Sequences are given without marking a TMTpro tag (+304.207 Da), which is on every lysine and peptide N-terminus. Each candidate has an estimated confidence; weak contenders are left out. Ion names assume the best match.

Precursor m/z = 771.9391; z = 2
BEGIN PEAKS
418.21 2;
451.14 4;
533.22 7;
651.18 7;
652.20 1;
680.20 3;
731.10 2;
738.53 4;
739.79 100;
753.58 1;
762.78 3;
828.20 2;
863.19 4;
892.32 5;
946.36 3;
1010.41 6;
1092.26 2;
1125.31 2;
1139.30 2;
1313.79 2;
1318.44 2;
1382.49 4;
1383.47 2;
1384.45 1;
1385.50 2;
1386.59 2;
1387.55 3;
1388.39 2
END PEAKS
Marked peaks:
mz,ion
418.21,b(1)
451.14,y(1)
533.22,b(2)
651.18,y(3)
680.20,b(3)
762.78,parent-H2O++
863.19,y(5)
892.32,b(5)
1010.41,y(6)
Call: LDM(+15.99)PDSLK
How sure: 98%
Elemental formula: C55[13C]14H117N11[15N]4O21S
Monoisotopic mass: 1541.8620 Da
Precursor error: +1.1 ppm

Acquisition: Sample: Bacillus phage SPO1. Experimental condition: material: phage-infected cell lysate; extract: soluble protein after heat treatment (PISA); multiplexed conditions: buffer control, 3′3′-cGAMP 200 µM, 3′3′-cGG 200 µM; heat gradient 48–58 °C. The protease used was trypsin. Tandem mass spectra were obtained on Orbitrap Eclipse by means of CID fragmentation. Fragment tolerance: 0.5 m/z.